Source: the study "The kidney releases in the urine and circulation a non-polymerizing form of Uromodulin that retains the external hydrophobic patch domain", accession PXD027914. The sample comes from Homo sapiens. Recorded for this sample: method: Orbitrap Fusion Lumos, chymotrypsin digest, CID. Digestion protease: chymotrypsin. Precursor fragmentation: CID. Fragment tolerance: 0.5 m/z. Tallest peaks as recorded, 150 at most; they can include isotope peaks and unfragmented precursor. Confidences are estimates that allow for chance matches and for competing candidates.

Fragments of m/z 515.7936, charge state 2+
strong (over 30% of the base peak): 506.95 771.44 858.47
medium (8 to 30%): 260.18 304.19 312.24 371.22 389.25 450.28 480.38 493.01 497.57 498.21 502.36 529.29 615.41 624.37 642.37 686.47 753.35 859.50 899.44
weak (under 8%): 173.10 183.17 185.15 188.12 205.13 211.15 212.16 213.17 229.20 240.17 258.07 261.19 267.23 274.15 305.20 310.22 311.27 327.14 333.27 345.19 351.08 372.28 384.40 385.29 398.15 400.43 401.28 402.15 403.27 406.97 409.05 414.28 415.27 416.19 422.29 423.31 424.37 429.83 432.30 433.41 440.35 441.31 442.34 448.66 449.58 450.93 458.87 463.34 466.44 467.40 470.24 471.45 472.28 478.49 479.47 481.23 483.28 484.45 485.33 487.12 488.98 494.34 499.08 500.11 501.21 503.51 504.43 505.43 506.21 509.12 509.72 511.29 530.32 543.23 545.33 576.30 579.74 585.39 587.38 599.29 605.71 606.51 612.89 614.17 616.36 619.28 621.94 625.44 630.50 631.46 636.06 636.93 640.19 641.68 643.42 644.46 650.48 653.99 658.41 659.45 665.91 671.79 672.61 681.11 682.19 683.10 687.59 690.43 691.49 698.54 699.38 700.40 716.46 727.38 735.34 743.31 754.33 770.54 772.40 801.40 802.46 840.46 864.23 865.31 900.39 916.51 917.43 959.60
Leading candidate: ATGDALLEKL [confident, 99%]
Formula: C45H79N11O16
Calculated mass: 1029.5706 Da
Precursor error: +2.0 ppm
Cleavages seen: 8 of 9
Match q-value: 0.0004
From protein: Galectin-3-binding protein (LGALS3BP, Q08380)
Protein positions: 269-278
Taxon: Homo sapiens
Neutral mass: 1029.573 Da
Residues the ladder does not order: G3-D4
Assigned peaks: 173.10 is b_2, 212.16 is b_3-H2O, 260.18 is y_2, 327.14 is b_4-H2O, 345.19 is b_4, 371.22 is y_3-H2O, 389.25 is y_3, 398.15 is b_5-H2O, 416.19 is b_5, 450.28 is b_9 2+, 480.38 is y_9 2+, 502.36 is y_4, 503.51 is y_4 isotope, 506.95 is parent-H2O 2+, 511.29 is b_6-H2O, 529.29 is b_6, 530.32 is b_6 isotope, 615.41 is y_5, 616.36 is y_5 isotope, 624.37 is b_7-H2O, 625.44 is b_7-H2O isotope, 642.37 is b_7, 643.42 is b_7 isotope, 686.47 is y_6, 687.59 is y_6 isotope, 753.35 is b_8-H2O, 754.33 is b_8-H2O isotope, 771.44 is b_8, 772.40 is b_8 isotope, 858.47 is y_8, 859.50 is y_8 isotope, 899.44 is b_9, 900.39 is b_9 isotope